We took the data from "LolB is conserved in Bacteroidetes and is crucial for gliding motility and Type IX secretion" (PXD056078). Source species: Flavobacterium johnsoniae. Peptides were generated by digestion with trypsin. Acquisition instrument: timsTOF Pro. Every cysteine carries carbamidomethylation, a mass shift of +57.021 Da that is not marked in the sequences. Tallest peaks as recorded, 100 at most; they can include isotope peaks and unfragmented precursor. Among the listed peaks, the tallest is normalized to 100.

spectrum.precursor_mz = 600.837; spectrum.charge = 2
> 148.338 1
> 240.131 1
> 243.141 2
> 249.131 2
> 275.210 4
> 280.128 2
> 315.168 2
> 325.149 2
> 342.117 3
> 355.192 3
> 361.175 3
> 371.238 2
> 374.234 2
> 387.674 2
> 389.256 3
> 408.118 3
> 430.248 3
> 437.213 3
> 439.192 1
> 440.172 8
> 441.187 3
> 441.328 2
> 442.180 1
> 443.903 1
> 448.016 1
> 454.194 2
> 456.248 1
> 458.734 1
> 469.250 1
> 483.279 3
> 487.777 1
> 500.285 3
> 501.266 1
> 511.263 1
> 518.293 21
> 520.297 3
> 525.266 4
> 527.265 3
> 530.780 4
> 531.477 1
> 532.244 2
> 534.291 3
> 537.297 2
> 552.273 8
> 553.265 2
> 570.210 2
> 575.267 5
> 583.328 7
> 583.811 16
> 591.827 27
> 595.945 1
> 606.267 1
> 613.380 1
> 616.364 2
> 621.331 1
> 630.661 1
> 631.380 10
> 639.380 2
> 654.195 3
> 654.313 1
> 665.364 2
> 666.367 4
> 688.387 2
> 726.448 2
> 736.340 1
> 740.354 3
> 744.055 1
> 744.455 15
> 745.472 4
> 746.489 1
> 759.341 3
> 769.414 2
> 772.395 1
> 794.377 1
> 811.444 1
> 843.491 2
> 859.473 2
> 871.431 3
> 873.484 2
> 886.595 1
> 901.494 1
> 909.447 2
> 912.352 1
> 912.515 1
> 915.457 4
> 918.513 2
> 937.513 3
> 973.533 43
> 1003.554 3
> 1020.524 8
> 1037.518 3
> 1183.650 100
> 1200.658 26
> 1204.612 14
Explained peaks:
m/z 275.210: y2
m/z 325.149: b4-NH3
m/z 371.238: y3-H2O
m/z 389.256: y3
m/z 430.248: y7(2+)
m/z 439.192: b5-H2O
m/z 440.172: b5-NH3
m/z 500.285: y4-H2O
m/z 501.266: y4-NH3
m/z 518.293: y4
m/z 552.273: b6-H2O
m/z 553.265: b6-NH3
m/z 591.827: precursor-H2O(2+)
m/z 631.380: y5
m/z 665.364: b7-H2O
m/z 726.448: y6-H2O
m/z 744.455: y6
m/z 859.473: y7
m/z 909.447: b9-NH3
m/z 973.533: y9
m/z 1037.518: b10-NH3
m/z 1200.658: precursor
Possible sequences:
- QVGGDIIENKK (confident)
Modifications: none | Chemical formula: C51H89N15O18 | Calculated mass: 1199.6510 Da | Matched intensity: 41% | Bond coverage: 7 of 10 | Source protein: Geranylgeranyl diphosphate synthase, type II (SAMN05444388_101687, A0A1M5H3G1) | Precursor neutral mass: 1199.659 Da